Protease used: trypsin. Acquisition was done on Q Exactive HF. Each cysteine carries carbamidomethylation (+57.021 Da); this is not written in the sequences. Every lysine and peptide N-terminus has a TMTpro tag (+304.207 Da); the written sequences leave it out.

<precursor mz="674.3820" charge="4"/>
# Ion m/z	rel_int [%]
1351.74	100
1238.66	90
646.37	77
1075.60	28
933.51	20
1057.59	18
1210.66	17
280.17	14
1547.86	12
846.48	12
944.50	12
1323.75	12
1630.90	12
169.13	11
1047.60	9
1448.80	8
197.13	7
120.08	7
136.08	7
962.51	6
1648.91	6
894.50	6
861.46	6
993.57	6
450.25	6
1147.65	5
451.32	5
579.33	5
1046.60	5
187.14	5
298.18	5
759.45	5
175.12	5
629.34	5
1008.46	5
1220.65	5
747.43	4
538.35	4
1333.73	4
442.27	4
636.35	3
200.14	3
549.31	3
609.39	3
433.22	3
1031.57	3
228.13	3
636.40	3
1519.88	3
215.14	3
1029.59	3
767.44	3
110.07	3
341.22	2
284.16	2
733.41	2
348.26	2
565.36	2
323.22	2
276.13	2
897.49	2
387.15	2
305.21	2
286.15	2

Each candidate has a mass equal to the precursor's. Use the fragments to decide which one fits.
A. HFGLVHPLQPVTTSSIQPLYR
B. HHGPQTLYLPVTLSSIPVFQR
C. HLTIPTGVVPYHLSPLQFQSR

Best fit: B

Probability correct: 99%
What each peak is: immonium H 110.07; immonium F 120.08; immonium Y 136.08; int PV-CO 169.13; y1 175.12; int TL-CO 187.14; int PV 197.13; int TL 215.14; int FQ 276.13; int PVT-H2O 280.17; y2-NH3 286.15; int PVT 298.18; whole tag 305.21; y3-NH3 433.22; b1 442.27; y3 450.25; y4 549.31; b2 579.33; y5-NH3 629.34; b3 636.35; y5 646.37; b4 733.41; y6 759.45; y7 846.48; b5 861.46; y8 933.51; b6-H2O 944.50; b6 962.51; y9 1046.60; a7 1047.60; b7-H2O 1057.59; b7 1075.60; y10 1147.65; a8 1210.66; b8-H2O 1220.65; b8 1238.66; a9 1323.75; b9-H2O 1333.73; b9 1351.74; b10 1448.80; b11 1547.86; b12-H2O 1630.90; b12 1648.91